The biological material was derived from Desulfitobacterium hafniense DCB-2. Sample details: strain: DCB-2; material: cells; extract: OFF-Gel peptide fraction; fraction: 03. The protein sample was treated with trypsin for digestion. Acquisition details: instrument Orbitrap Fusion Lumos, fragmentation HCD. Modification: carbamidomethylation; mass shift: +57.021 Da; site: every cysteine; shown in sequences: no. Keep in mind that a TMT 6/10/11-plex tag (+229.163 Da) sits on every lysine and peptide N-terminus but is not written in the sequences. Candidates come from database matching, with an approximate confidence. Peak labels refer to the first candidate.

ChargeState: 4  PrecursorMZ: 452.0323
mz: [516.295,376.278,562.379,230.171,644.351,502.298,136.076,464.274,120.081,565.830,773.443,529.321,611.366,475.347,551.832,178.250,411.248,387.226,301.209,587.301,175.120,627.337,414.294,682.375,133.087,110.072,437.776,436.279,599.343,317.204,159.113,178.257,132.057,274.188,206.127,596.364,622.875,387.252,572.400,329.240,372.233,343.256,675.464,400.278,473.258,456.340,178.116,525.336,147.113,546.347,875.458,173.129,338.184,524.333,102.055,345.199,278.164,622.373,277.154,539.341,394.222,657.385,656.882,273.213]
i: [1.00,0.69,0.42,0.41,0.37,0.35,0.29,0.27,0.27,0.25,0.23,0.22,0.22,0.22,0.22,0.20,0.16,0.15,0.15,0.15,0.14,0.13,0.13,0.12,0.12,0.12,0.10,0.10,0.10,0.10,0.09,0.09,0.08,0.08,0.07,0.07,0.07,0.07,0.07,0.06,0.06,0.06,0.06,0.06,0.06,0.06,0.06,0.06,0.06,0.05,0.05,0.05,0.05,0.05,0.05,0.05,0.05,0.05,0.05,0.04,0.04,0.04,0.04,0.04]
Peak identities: 376.278 -> y1 +K, 475.347 -> y2 +V, 562.379 -> y3 +S, 675.464 -> y4 +L, 387.252 -> b3^2 +GEK, 516.295 -> b5^2 +EE, 565.830 -> b6^2 +V, 622.373 -> b7^2 +L, 656.882 -> b8-H2O^2, 102.055 -> imm E, 230.171 -> whole tag, 622.875 -> b7^2 M+1, 657.385 -> b8-H2O^2 M+1
Best candidate: GEKEEVLSVK - 99%
PTMs: only the fixed ones
Calculated mass: 1804.0914 Da
Bond coverage: 6 of 9
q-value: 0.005
From protein: RNA binding S1 domain protein (Dhaf_1388, B8G2C6)
Order not fixed by the main ion series: G1-K3